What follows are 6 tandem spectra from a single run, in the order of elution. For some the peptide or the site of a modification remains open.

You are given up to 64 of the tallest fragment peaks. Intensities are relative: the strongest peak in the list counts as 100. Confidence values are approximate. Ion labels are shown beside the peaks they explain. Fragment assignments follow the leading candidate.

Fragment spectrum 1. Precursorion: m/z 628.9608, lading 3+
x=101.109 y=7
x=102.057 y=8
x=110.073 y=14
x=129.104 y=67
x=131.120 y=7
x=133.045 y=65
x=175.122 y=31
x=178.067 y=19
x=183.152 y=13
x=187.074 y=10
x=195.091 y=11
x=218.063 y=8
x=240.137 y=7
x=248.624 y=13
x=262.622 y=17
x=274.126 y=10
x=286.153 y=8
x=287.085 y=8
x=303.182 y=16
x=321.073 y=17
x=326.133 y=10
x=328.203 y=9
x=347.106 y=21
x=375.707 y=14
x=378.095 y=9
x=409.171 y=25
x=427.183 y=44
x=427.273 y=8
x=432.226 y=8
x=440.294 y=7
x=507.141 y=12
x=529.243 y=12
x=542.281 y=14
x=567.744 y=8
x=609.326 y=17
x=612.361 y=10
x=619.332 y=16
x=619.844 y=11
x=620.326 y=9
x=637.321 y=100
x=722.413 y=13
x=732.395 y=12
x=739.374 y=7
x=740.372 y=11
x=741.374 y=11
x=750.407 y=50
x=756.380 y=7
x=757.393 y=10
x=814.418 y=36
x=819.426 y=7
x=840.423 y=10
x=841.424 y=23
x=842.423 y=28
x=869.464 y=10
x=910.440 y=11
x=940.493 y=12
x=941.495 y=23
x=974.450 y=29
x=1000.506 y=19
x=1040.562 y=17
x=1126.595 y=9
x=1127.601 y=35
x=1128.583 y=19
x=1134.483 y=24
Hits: unidentified
Measured neutral mass: 1883.861 Da

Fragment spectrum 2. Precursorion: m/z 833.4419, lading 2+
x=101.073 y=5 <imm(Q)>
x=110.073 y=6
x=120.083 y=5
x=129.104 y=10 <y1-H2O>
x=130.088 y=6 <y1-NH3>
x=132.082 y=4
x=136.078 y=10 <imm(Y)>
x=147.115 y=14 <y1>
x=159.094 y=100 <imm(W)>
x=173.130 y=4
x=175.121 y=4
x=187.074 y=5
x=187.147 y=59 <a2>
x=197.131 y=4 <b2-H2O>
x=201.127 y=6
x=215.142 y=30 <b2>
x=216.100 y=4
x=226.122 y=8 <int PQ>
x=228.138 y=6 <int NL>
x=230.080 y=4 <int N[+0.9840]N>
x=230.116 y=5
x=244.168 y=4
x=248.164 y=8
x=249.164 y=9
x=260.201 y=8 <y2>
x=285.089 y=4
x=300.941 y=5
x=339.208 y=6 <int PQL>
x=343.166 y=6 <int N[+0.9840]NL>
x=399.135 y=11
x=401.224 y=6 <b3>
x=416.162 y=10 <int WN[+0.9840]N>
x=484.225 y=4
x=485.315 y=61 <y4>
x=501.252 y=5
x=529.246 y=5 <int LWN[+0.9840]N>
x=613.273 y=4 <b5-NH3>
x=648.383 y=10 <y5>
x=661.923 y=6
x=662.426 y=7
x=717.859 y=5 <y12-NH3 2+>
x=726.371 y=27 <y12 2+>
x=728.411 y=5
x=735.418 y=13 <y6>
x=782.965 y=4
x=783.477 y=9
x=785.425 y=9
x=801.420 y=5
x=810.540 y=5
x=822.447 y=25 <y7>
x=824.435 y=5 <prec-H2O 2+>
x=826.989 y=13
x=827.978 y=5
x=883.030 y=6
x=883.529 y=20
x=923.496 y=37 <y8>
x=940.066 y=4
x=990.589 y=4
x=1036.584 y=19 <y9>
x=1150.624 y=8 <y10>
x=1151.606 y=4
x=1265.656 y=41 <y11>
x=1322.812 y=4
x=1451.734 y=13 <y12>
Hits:
* TLWN[+0.9840]NLTSSYPQLK, 60%
* TLWNN[+0.9840]LTSSYPQLK, 40%
Too few site-determining ions to place the modification firmly.
Measured neutral mass: 1664.869 Da

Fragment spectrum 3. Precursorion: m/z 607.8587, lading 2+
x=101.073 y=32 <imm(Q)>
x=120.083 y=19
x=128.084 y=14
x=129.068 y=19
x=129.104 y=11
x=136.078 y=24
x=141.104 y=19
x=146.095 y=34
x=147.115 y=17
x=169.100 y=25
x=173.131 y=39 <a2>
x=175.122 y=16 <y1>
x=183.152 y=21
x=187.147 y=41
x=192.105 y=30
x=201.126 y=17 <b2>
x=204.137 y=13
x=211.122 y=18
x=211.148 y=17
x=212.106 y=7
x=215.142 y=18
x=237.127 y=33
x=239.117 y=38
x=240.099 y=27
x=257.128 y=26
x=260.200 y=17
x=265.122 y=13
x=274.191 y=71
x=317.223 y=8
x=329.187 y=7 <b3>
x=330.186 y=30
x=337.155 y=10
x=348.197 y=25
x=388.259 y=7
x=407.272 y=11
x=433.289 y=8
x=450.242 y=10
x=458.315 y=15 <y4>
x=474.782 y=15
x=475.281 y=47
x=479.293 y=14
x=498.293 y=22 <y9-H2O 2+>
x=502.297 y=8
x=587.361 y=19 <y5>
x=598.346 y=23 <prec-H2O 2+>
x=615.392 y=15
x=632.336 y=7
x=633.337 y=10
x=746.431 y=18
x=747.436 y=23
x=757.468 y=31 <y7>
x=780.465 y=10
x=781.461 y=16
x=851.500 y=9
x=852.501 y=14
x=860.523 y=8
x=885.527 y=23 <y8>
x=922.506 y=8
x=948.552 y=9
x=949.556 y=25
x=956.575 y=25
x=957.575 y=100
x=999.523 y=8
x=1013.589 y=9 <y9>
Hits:
* SLQQGIEGLLR with an M+1 precursor, 99%
Modified residues: none | Measured neutral mass: 1213.703 Da (M+1 peak)

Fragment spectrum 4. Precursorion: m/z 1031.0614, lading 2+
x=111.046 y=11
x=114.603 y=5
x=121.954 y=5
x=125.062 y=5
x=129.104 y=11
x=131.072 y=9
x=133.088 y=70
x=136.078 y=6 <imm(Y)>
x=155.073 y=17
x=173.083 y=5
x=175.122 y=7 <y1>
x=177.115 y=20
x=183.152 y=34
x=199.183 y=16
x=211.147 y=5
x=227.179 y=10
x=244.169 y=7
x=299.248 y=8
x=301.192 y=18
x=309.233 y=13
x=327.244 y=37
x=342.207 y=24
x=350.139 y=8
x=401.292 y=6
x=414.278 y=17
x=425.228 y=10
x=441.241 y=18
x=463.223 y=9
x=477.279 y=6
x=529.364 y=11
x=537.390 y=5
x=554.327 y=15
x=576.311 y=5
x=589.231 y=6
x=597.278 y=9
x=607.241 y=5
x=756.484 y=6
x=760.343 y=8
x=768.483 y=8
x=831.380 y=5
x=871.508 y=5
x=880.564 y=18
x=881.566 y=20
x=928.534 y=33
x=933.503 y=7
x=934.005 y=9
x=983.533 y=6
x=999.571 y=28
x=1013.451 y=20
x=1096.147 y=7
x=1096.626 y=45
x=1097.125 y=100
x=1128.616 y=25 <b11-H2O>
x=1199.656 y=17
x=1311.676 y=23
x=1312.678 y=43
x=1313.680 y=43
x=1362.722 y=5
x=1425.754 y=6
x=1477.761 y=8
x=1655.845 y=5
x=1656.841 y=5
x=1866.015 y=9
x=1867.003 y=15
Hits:
* YDGQKLASAVLPAVDNLER with an M+2 precursor, 35%
* KIATWTDMTTIVRANPDK, 10%
Another sequence also explains some of the peaks.
Measured neutral mass: 2060.108 Da (M+2 peak)

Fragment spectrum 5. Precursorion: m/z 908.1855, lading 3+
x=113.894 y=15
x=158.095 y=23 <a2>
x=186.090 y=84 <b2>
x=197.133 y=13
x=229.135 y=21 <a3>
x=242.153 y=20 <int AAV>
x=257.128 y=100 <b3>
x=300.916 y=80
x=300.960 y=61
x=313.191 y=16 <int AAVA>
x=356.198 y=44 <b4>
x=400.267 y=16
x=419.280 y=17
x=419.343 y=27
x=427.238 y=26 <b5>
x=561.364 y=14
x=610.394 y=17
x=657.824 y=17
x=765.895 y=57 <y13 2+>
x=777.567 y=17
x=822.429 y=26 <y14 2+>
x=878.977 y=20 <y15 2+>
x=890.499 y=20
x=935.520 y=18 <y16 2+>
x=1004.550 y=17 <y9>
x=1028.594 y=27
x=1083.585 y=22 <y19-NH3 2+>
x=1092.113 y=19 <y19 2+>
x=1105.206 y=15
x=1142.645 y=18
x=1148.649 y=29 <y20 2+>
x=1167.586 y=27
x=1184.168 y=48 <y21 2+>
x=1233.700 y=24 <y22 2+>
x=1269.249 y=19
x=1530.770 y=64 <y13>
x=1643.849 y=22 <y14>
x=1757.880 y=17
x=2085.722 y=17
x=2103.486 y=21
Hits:
* NAAVAIQ[+0.9840]ALLLLPEHYSNITEATIR, 90%
Modified residues: deamidation on Q7 | Measured neutral mass: 2721.535 Da

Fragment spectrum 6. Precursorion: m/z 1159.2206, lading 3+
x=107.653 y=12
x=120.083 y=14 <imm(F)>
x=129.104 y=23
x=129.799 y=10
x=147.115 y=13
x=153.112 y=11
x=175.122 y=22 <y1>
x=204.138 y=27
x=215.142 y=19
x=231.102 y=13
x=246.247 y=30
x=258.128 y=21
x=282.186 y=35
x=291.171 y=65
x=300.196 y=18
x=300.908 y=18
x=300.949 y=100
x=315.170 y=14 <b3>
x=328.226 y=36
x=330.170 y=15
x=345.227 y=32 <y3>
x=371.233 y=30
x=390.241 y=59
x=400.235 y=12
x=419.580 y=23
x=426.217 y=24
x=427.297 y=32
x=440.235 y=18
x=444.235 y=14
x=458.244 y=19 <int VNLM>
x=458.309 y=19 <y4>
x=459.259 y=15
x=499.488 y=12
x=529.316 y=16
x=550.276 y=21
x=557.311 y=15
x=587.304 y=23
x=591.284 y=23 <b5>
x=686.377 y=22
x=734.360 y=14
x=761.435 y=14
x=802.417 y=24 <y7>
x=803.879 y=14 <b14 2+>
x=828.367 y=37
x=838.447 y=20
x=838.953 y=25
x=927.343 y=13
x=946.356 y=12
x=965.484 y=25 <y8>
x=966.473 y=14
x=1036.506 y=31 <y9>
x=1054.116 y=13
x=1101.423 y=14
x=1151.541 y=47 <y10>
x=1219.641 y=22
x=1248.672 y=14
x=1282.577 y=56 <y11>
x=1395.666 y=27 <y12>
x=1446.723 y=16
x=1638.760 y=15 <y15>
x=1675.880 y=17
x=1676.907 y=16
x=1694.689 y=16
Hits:
* ADKEFPFDTNDVNLMVGDAIMDAYNDDIAVR with an M+1 precursor, 90%
Modified residues: none | Measured neutral mass: 3474.640 Da (M+1 peak)

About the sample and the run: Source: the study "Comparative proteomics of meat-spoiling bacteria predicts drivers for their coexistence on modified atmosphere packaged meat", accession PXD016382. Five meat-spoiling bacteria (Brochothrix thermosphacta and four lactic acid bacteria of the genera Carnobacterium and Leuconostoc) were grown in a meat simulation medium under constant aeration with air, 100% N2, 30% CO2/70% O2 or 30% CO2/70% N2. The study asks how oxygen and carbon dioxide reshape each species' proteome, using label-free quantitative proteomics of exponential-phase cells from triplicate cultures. The sample: material: bacterial cells; medium: meat simulation medium; time: exponential growth phase. Peptides were produced with trypsin as the protease. Spectra were acquired by HCD fragmentation; the instrument was Q Exactive HF-X.